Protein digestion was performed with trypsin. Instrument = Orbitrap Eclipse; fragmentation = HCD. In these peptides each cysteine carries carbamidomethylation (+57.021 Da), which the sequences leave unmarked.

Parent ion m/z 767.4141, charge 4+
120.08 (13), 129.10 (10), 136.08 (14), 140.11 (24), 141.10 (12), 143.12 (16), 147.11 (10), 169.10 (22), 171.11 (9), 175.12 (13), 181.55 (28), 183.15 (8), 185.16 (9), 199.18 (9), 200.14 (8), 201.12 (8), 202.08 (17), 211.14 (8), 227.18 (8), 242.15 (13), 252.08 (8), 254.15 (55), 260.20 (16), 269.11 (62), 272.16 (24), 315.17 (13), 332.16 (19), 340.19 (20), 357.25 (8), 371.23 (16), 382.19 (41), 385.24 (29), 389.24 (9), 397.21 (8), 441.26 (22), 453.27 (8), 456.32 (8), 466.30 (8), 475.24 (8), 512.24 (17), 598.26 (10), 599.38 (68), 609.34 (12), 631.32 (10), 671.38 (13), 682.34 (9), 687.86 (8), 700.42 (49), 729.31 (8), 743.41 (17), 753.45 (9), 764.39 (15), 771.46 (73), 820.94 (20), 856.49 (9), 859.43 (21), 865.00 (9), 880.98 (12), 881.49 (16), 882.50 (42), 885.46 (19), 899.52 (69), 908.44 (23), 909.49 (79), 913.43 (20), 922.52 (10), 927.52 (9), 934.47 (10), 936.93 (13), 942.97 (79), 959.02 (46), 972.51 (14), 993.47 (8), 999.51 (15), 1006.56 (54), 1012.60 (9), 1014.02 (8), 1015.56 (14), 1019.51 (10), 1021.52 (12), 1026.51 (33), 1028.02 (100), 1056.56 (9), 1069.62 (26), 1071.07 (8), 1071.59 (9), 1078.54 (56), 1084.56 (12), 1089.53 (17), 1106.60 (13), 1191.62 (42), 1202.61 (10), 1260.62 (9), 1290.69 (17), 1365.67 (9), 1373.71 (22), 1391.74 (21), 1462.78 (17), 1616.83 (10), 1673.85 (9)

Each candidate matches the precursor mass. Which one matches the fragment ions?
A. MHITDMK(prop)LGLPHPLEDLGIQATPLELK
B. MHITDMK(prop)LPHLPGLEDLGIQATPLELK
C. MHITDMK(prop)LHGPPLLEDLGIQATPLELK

MHITDMK(prop)LPHLPGLEDLGIQATPLELK, choice B.

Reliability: 90%
Peak assignments:
129.10,y1-H2O
143.12,int GL-CO
147.11,y1
171.11,int GL
183.15,int LP-CO
211.14,int LP
242.15,int IQ
260.20,y2
269.11,b2
340.19,int PLE
371.23,y3-H2O
382.19,b3
389.24,y3
397.21,int PGLE
441.26,y8-H2O++
453.27,int PLEL
512.24,int PGLED
598.26,b5
599.38,y5
700.42,y6
729.31,b6
753.45,y7-H2O
764.39,b13++
771.46,y7
820.94,b14++
882.50,y8-NH3
885.46,b15++
899.52,y8
913.43,b7
942.97,b16++
999.51,b17++
1012.60,y9
1019.51,b18-NH3++
1026.51,b8
1028.02,b18++
1069.62,y10
1084.56,b19++
1260.62,b10
1373.71,b11